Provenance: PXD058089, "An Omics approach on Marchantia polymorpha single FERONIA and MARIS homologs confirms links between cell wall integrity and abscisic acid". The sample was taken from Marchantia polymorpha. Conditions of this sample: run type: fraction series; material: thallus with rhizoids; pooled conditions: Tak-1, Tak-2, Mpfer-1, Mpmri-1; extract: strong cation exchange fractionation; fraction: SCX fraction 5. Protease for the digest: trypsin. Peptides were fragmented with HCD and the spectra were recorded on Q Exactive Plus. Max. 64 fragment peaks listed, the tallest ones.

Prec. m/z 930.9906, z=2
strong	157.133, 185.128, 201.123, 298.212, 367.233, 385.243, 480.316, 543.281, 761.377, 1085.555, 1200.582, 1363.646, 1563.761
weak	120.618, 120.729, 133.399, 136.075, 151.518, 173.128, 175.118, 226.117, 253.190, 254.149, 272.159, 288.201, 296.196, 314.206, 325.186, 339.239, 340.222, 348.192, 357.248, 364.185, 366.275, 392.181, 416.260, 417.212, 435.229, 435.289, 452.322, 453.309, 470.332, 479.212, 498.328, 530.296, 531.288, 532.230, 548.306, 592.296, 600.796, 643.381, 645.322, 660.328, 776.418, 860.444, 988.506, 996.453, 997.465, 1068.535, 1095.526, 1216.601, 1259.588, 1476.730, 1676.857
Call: ALLSIYDPQVTEDQIR
Estimated confidence: 0.99
Modified residues: none
Matched intensity: 87%
Bonds covered: 14 of 15
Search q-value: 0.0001
From protein: UDP-glucose 6-dehydrogenase (AXG93_115s1920, A0A176W7A5)
Position in protein: 457-472
Measured neutral mass: 1859.967 Da
Ions assigned: {"immonium Y": 136.08, "a2": 157.13, "LS-28 internal": 173.13, "y1": 175.12, "b2": 185.13, "LS internal": 201.12, "PQ internal": 226.12, "y2": 288.20, "LLS-18 internal": 296.20, "b3": 298.21, "LLS internal": 314.21, "PQV internal": 325.19, "a4": 357.25, "SIY internal": 364.19, "b4-18": 367.23, "b4": 385.24, "IYD internal": 392.18, "y3": 416.26, "a5": 470.33, "SIYD internal": 479.21, "b5-18": 480.32, "b5": 498.33, "y4": 531.29, "y9^2+": 543.28, "y10^2+": 600.80, "b6-18": 643.38, "y5": 660.33, "y6": 761.38, "b7": 776.42, "y7": 860.44, "y8": 988.51, "y9-17": 1068.54, "y9": 1085.56, "y10": 1200.58, "y11": 1363.65, "y12": 1476.73, "y13": 1563.76, "y14": 1676.86}